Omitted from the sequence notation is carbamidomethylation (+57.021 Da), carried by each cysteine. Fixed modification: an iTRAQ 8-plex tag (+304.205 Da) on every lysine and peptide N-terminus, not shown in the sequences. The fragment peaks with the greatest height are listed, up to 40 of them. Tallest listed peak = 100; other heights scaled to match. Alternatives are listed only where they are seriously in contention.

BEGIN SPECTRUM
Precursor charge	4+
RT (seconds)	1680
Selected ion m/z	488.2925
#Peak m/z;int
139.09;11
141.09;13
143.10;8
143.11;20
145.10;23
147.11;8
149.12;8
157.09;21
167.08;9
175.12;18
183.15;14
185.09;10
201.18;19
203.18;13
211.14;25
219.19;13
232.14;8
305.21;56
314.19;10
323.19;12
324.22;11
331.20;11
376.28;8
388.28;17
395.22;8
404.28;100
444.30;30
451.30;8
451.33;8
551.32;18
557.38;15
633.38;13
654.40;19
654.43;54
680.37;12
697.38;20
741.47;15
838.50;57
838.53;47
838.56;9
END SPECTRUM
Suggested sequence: VM(ox)EKPSPLLVGR
Reliability: confident
Modified residues: oxidation on M2 | Mass error: -9.4 ppm
Marked peaks: 167.08 int PS-H2O, 175.12 y1, 185.09 int PS, 232.14 y2, 376.28 a1, 404.28 b1, 444.30 y4, 551.32 b2, 557.38 y5, 654.43 y6, 680.37 b3, 741.47 y7, 838.50 y8

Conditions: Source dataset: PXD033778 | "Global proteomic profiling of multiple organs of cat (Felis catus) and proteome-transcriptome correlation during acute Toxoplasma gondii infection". The origin of the sample is Felis catus. Digestion: trypsin. Measurements were performed with TripleTOF 5600 as the instrument.